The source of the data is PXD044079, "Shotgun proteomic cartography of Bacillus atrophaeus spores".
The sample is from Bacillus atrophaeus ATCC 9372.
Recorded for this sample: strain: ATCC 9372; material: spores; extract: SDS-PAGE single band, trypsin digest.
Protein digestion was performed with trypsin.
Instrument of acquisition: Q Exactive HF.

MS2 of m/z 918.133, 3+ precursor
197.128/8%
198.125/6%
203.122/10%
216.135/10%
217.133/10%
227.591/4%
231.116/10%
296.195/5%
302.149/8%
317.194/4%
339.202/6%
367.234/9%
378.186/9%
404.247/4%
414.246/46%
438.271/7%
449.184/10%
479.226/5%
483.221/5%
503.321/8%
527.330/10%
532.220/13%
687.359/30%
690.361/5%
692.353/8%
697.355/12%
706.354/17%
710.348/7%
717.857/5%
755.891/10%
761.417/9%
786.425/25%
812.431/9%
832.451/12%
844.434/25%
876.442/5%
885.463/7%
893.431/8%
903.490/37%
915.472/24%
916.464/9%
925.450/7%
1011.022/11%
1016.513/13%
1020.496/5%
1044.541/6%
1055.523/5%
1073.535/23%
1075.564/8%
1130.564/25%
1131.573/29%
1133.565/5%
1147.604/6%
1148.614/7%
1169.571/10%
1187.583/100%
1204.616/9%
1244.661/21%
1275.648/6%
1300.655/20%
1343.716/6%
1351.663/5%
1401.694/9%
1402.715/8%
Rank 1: YSSKPVVAAPFGM[+15.9949]TLGGGTEVC[+57.0215]LPAAR (0.99)
Chemical formula: C121H194N32O37S2
Calculated mass: 2751.3724 Da
Cleavages seen: 17 of 26
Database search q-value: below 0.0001
Protein match: Enoyl-CoA hydratase/3-hydroxyacyl-CoA dehydrogenase (BATR1942_14340, A0ABM5M0Z0)
Order taken from the database: Y1-V7, P10-F11, A25-R27
Peak labels:
internal PV	197.128
internal SK	216.135
internal PVV	296.195
internal PFG	302.149
y3	317.194
internal VAAP	339.202
internal PVVA	367.234
y4	414.246
internal PVVAA	438.271
internal PFGM[+15.9949]	449.184
y5	527.330
y6	687.359
y14-H2O++	692.353
b14-H2O++	717.857
b7	761.417
y7	786.425
b8	832.451
b9	903.490
y8	915.472
y18++	925.450
y9	1016.513
y10-H2O	1055.523
y10	1073.535
y11	1130.564
y11 M+1	1131.573
b11	1147.604
b11 M+1	1148.614
y12-H2O	1169.571
y12	1187.583
b12	1204.616
y13	1300.655
b13	1351.663
y14	1401.694